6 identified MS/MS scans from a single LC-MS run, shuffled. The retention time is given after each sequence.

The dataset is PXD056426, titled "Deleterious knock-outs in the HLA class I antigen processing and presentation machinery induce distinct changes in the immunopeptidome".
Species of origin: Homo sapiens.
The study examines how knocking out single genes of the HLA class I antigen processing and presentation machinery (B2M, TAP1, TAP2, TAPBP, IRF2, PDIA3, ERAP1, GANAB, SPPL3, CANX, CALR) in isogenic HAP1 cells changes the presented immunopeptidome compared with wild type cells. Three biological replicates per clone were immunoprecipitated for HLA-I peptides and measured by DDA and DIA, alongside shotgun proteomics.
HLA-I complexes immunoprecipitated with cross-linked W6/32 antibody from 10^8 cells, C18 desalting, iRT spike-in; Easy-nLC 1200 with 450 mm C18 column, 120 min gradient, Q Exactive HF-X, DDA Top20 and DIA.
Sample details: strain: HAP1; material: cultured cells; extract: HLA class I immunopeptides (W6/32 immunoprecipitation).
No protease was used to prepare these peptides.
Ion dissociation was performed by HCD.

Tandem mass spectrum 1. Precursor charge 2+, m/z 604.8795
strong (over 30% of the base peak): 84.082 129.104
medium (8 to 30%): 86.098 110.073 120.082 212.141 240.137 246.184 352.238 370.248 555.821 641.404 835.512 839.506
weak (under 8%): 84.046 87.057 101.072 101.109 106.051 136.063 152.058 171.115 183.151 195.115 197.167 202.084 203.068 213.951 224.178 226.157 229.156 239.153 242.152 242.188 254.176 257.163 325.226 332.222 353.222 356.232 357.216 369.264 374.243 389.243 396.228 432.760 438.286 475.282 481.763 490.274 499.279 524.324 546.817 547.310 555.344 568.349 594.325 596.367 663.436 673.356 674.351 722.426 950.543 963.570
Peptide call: KLQPTPGIQKV
Match probability: 99%
Annotation: 246.184 [y2] | 374.243 [y3] | 641.404 [y6] | 839.506 [y8] | 242.188 [b2] | 370.248 [b3] | 568.349 [b5] | 722.426 [b7] | 835.512 [b8] | 963.570 [b9] | 229.156 [y2-NH3] | 356.232 [y3-H2O] | 357.216 [y3-NH3] | 950.543 [y9-NH3] | 475.282 [y9-H2O²⁺] | 224.178 [b2-H2O] | 352.238 [b3-H2O] | 353.222 [b3-NH3] | 101.109 [a1] | 596.367 [prec-NH3²⁺] | 396.228 [internal PGIQ] | 524.324 [internal PGIQK] | 594.325 [internal PTPGIQ] | 84.046 [immonium Q-NH3] | 84.082 [immonium K-NH3] | 86.098 [immonium L/I] | 101.072 [immonium Q]
Eluted at 45.9 min

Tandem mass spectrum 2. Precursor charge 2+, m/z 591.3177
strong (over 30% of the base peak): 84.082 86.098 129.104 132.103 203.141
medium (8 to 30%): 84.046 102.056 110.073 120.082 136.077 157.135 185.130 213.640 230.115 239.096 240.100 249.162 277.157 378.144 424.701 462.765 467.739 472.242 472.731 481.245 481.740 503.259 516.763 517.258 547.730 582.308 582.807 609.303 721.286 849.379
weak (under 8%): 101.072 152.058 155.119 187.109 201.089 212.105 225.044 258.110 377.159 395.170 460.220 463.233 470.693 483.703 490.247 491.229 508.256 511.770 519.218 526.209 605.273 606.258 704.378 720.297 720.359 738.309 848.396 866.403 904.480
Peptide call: QEHIDDKIAL
Match probability: 99%
Annotation: 132.103 [y1] | 203.141 [y2] | 462.765 [y8²⁺] | 258.110 [b2] | 395.170 [b3] | 508.256 [b4] | 738.309 [b6] | 866.403 [b7] | 490.247 [b8²⁺] | 185.130 [y2-H2O] | 240.100 [b2-H2O] | 377.159 [b3-H2O] | 378.144 [b3-NH3] | 491.229 [b4-NH3] | 605.273 [b5-H2O] | 606.258 [b5-NH3] | 720.297 [b6-H2O] | 721.286 [b6-NH3] | 848.396 [b7-H2O] | 849.379 [b7-NH3] | 424.701 [b7-H2O²⁺] | 481.245 [b8-H2O²⁺] | 481.740 [b8-NH3²⁺] | 516.763 [b9-H2O²⁺] | 517.258 [b9-NH3²⁺] | 101.072 [a1] | 230.115 [a2] | 582.308 [prec-H2O²⁺] | 582.807 [prec-NH3²⁺] | 472.242 [internal IDDK] | 84.046 [immonium E-H2O] | 84.082 [immonium K-NH3] | 86.098 [immonium L/I] | 102.056 [immonium E] | 110.073 [immonium H]
Eluted at 57.6 min

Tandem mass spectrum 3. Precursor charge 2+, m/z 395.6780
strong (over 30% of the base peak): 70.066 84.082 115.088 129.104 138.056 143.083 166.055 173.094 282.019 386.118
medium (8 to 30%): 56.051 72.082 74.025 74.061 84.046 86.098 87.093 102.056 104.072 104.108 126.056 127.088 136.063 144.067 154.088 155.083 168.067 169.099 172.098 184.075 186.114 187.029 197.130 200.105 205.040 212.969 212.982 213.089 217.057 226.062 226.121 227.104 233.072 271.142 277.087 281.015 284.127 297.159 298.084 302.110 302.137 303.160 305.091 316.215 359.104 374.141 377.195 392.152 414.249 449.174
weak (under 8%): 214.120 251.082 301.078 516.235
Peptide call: AAAGAGPEM(ox)
Match probability: 99%
Annotation: 166.055 [y1] | 392.152 [y3] | 449.174 [y4] | 143.083 [b2] | 214.120 [b3] | 271.142 [b4] | 277.087 [y2-H2O] | 374.141 [y3-H2O] | 115.088 [a2] | 200.105 [internal AAG] | 226.121 [internal AGP] | 284.127 [internal GPE] | 70.066 [immonium P] | 84.046 [immonium E-H2O] | 102.056 [immonium E]
Eluted at 20.4 min

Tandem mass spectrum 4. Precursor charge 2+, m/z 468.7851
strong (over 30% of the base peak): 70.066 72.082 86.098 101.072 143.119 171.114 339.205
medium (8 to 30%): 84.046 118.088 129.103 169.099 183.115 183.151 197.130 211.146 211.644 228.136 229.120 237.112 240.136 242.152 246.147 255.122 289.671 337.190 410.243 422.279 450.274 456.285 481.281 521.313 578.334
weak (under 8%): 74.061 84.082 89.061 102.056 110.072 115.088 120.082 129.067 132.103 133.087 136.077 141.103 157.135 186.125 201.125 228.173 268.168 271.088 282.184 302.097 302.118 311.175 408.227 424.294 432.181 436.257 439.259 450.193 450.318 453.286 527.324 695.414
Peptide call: GLAPAAPLQV
Match probability: 99%
Annotation: 118.088 [y1] | 246.147 [y2] | 456.285 [y4] | 527.324 [y5] | 695.414 [y7] | 171.114 [b2] | 242.152 [b3] | 339.205 [b4] | 410.243 [b5] | 481.281 [b6] | 578.334 [b7] | 228.136 [y2-H2O] | 229.120 [y2-NH3] | 439.259 [y4-NH3] | 143.119 [a2] | 453.286 [a6] | 141.103 [internal AP-CO] | 169.099 [internal AP] | 183.151 [internal PL-CO] | 211.146 [internal PL] | 240.136 [internal APA] | 282.184 [internal LAP] | 311.175 [internal APAA] | 337.190 [internal PAAP] | 450.274 [internal PAAPL] | 70.066 [immonium P] | 72.082 [immonium V] | 84.046 [immonium Q-NH3] | 86.098 [immonium L/I] | 101.072 [immonium Q]
Eluted at 90.5 min

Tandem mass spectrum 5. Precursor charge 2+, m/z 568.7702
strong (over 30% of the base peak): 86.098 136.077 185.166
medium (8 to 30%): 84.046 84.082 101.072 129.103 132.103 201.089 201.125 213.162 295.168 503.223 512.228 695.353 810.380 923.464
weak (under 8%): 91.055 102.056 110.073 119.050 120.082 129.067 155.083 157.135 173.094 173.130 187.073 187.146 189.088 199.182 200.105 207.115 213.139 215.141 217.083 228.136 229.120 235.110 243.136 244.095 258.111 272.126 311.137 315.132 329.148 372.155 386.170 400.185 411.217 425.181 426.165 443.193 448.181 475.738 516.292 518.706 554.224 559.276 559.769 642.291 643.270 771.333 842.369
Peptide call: AEAQGGEQAYL
Match probability: 99%
Annotation: 132.103 [y1] | 295.168 [y2] | 201.089 [b2] | 272.126 [b3] | 400.185 [b4] | 643.270 [b7] | 771.333 [b8] | 842.369 [b9] | 173.094 [a2] | 559.769 [prec-H2O²⁺] | 187.073 [internal GE] | 200.105 [internal AQ] | 207.115 [internal AY-CO] | 235.110 [internal AY] | 244.095 [internal GGE] | 258.111 [internal EQ] | 311.137 [internal EAQ-H2O] | 315.132 [internal GEQ] | 329.148 [internal EAQ] | 372.155 [internal QGGE] | 386.170 [internal EAQG] | 84.046 [immonium E-H2O] | 86.098 [immonium L/I] | 101.072 [immonium Q] | 102.056 [immonium E] | 136.077 [immonium Y]
Eluted at 55.6 min

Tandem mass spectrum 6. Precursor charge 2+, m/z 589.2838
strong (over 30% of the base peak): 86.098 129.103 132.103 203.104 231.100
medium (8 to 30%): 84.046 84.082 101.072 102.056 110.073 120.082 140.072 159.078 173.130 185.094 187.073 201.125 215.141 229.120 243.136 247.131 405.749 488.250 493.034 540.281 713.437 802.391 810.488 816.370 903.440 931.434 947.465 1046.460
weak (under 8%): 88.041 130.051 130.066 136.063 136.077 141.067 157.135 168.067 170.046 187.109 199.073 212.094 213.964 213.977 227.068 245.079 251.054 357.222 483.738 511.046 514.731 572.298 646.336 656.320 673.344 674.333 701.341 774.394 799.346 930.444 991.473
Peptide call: TETRWQEDL
Match probability: 99%
Annotation: 132.103 [y1] | 247.131 [y2] | 947.465 [y7] | 231.100 [b2] | 488.250 [b4] | 674.333 [b5] | 802.391 [b6] | 931.434 [b7] | 1046.460 [b8] | 229.120 [y2-H2O] | 930.444 [y7-NH3] | 656.320 [b5-H2O] | 514.731 [b8-H2O²⁺] | 203.104 [a2] | 646.336 [a5] | 774.394 [a6] | 903.440 [a7] | 227.068 [internal ED-H2O] | 245.079 [internal ED] | 572.298 [internal TRWQ] | 84.046 [immonium E-H2O] | 86.098 [immonium L/I] | 88.041 [immonium D] | 101.072 [immonium Q] | 102.056 [immonium E]
Eluted at 58.7 min